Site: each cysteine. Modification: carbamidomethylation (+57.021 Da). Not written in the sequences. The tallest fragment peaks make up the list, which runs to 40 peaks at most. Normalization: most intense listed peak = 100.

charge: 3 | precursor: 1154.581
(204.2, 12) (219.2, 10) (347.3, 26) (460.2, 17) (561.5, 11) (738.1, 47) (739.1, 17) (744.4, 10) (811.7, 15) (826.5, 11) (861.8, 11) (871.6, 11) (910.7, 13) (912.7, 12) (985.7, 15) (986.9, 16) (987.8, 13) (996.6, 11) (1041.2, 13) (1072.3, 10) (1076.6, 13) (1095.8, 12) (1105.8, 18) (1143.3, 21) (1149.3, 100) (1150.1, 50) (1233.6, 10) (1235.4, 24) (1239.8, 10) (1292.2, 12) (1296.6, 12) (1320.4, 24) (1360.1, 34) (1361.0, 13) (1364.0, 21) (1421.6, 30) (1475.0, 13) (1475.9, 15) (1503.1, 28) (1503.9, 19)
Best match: (ac)-ANNNSNSPTGPHFLFVTFPAQGHINPSLELAK - 0.90
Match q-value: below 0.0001
Stretches of unproven order: A1-N3, N4-S7, P8-H12, F13-T17, P19-G22, N25-L28, E29-K32
Fragment annotation:
m/z 460.2: y4
m/z 561.5: y10^2
m/z 738.1: y14^2
m/z 744.4: b7
m/z 811.7: y15^2
m/z 871.6: y8
m/z 1041.2: y29^3
m/z 1233.6: b12
m/z 1239.8: b23^2
m/z 1296.6: b24^2
m/z 1360.1: y25^2
m/z 1475.0: y14

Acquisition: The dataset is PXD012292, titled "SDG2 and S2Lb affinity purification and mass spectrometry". Organism: Arabidopsis thaliana. Experimental condition: material: seedlings; time: 10 days old. The digestion used trypsin. The peptides were measured on Orbitrap Fusion. Fragments were measured at unit resolution, so match them within 0.5 m/z.